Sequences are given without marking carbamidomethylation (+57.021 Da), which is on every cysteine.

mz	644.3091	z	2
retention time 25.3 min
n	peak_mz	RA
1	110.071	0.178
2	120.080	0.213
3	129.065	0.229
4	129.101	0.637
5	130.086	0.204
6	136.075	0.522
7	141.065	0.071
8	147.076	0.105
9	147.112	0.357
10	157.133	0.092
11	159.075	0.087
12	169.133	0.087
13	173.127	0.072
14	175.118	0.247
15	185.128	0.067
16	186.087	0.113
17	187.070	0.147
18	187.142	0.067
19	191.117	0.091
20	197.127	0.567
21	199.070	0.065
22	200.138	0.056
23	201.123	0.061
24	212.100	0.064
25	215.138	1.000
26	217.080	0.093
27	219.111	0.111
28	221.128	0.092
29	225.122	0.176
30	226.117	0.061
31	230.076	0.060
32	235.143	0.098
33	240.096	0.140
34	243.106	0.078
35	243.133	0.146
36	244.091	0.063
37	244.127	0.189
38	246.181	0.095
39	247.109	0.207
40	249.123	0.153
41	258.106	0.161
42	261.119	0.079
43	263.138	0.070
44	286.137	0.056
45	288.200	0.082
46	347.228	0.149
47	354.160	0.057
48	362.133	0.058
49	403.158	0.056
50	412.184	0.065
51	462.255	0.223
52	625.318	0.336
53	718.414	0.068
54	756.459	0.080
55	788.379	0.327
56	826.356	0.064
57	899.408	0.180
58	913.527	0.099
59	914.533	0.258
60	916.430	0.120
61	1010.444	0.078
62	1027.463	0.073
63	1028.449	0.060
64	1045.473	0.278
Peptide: EIEQYYDTVK
Confidence: 99%
Molecular formula: C58H86N12O21 | Precursor mass error: +0.5 ppm | Intensity explained: 55% | Neutral mass: 1286.604 Da
Fragment assignments: y_1 = 147.112, y_2 = 246.181, y_3 = 347.228, y_4 = 462.255, y_5 = 625.318, y_6 = 788.379, y_7 = 916.430, y_8 = 1045.473, b_2 = 243.133, b_6 = 826.356, y_1-H2O = 129.101, y_1-NH3 = 130.086, y_7-NH3 = 899.408, y_8-H2O = 1027.463, y_8-NH3 = 1028.449, b_2-H2O = 225.122, b_3-H2O = 354.160, a_2 = 215.138, internal-TV-CO = 173.127, internal-DT-H2O = 199.070, internal-TV = 201.123, internal-DT = 217.080, internal-EQ-H2O = 240.096, internal-EQ = 258.106, immonium Y = 136.075

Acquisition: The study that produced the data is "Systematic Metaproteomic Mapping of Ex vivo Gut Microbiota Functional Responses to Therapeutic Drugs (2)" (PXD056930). The study tests how 312 therapeutic compounds affect the metaproteomes of six ex vivo cultured human gut microbiota, looking at functional redundancy and antimicrobial resistance proteins. This deposit holds two label-free runs from the drug-screen plates. The sample: organism: human gut metagenome; material: feces (ex vivo cultured gut microbiota). For digestion, trypsin was used. The instrument was Orbitrap Exploris 480, and the fragmentation method was HCD.